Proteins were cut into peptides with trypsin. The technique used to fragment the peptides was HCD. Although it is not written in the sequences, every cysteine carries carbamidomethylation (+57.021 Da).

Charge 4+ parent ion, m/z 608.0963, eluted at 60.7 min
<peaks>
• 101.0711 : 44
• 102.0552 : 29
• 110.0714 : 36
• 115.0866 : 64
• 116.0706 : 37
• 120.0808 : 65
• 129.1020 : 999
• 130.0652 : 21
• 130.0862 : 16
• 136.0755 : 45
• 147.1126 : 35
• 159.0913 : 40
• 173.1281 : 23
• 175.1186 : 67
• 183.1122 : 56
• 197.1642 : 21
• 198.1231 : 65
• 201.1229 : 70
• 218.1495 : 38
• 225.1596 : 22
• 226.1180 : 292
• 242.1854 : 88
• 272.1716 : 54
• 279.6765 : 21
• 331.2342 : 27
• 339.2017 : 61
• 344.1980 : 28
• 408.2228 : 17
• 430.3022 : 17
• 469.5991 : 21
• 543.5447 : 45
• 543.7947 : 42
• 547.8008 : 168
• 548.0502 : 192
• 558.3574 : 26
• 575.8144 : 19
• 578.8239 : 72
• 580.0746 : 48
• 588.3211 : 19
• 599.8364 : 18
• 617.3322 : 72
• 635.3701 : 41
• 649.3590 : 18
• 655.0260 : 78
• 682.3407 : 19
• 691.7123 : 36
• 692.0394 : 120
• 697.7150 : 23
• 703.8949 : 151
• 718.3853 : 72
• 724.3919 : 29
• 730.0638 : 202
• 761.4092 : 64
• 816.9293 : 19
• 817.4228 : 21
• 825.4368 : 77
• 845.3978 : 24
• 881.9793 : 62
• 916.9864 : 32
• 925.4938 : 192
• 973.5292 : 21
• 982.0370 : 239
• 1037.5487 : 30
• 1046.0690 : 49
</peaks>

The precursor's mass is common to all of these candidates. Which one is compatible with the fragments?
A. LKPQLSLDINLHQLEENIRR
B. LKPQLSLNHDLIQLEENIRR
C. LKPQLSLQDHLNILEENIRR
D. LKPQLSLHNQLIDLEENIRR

Answer C: LKPQLSLQDHLNILEENIRR. Compare the matched b and y ions: 15 for A, 15 for B, 19 for C and 15 for D.

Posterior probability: 99%
Fragment assignments: y1 = 175.1186 | y4++ = 279.6765 | y5++ = 344.1980 | y9++ = 578.8239 | y10++ = 635.3701 | y11++ = 703.8949 | y11+++ = 469.5991 | y12++ = 761.4092 | y13++ = 825.4368 | y14++ = 881.9793 | y14+++ = 588.3211 | y15++ = 925.4938 | y15+++ = 617.3322 | y16++ = 982.0370 | y16+++ = 655.0260 | y17++ = 1046.0690 | y17+++ = 697.7150 | y18+++ = 730.0638 | y18++++ = 547.8008 | b2 = 242.1854 | y13-NH3++ = 816.9293 | y15-NH3++ = 916.9864 | y16-NH3++ = 973.5292 | y17-NH3++ = 1037.5487 | b2-NH3 = 225.1596 | internal-PQL = 339.2017 | Q immonium = 101.0711 | E immonium = 102.0552 | H immonium = 110.0714 | y18++++ iso1 = 548.0502